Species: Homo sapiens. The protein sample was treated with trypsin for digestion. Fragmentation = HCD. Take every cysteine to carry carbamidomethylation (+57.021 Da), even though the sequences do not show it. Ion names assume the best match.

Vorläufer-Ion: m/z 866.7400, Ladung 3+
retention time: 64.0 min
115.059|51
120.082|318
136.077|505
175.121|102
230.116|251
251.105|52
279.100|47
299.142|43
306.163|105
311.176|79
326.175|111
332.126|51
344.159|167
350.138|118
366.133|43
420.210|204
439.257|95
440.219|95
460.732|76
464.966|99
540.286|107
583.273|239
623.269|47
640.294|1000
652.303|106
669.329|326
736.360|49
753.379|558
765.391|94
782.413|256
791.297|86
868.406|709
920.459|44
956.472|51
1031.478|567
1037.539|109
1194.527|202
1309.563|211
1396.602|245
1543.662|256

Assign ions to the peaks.
175.121 is y1 +R, 306.163 is y2 +M, 420.210 is y3 +N, 583.273 is y4 +Y, 640.294 is y5 +G, 753.379 is y6 +L, 868.406 is y7 +D, 1031.478 is y8 +Y, 1194.527 is y9 +Y, 1309.563 is y10 +D, 1396.602 is y11 +S, 1543.662 is y12 +F, 230.116 is b2 +TQ, 344.159 is b3 +N, 540.286 is b5 +PV, 669.329 is b6 +E, 782.413 is b7 +I, 956.472 is b9 +SS, 623.269 is y5-NH3, 736.360 is y6-NH3, 652.303 is b6-NH3, 765.391 is b7-NH3, 1037.539 is b10-H2O, 251.105 is internal-DY-CO, 279.100 is internal-DY, 311.176 is internal-NPV, 326.175 is internal-PVE, 332.126 is internal-FSD-H2O, 350.138 is internal-FSD, 366.133 is internal-SDY, 439.257 is internal-PVEI, 440.219 is internal-NPVE, 120.082 is Imm-F, 136.077 is Imm-Y

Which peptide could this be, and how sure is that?
TQNPVEISSVFSDYYDLGYNMR (99%)